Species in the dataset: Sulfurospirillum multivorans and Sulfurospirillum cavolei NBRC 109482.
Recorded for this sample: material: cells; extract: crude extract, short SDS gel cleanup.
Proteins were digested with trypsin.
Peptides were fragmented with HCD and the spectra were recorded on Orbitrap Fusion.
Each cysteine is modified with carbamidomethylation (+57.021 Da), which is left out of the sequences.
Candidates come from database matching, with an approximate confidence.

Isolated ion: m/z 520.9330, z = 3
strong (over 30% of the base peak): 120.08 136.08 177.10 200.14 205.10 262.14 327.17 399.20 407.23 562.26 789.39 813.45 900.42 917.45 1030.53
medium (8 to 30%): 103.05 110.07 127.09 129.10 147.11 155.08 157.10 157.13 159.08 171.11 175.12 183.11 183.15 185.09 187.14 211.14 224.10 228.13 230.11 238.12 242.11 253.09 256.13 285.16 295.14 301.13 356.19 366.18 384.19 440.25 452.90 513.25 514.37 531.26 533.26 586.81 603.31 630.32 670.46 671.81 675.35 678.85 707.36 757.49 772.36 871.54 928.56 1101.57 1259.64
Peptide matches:
  FGPSAAIQNLYHDK, 0.99
Molecular formula: C71H105N19O21
Precursor mass error: +2.5 ppm
Share of listed intensity explained: 73%
Bonds covered: 13 of 13
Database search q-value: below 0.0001
Measured neutral mass: 1559.777 Da
Residues whose order the peaks leave open: none
What each peak is: 147.11 -> y1 | 262.14 -> y2 | 399.20 -> y3 | 562.26 -> y4 | 675.35 -> y5 | 789.39 -> y6 | 917.45 -> y7 | 1030.53 -> y8 | 1101.57 -> y9 | 586.81 -> y10^2+ | 1259.64 -> y11 | 630.32 -> y11^2+ | 678.85 -> y12^2+ | 452.90 -> y12^3+ | 707.36 -> y13^2+ | 205.10 -> b2 | 531.26 -> b6 | 129.10 -> y1-H2O | 772.36 -> y6-NH3 | 900.42 -> y7-NH3 | 513.25 -> b6-H2O | 177.10 -> a2 | 127.09 -> GP-CO internal | 155.08 -> GP internal | 157.10 -> PS-CO internal | 159.08 -> SA internal | 185.09 -> PS internal | 200.14 -> NL-CO internal | 224.10 -> GPS-H2O internal | 228.13 -> NL internal | 230.11 -> SAA internal | 238.12 -> PSA-H2O internal | 242.11 -> GPS internal | 253.09 -> HD internal | 256.13 -> PSA internal | 301.13 -> YH internal | 327.17 -> PSAA internal | 356.19 -> IQN internal | 440.25 -> PSAAI internal | 110.07 -> imm H | 120.08 -> imm F | 136.08 -> imm Y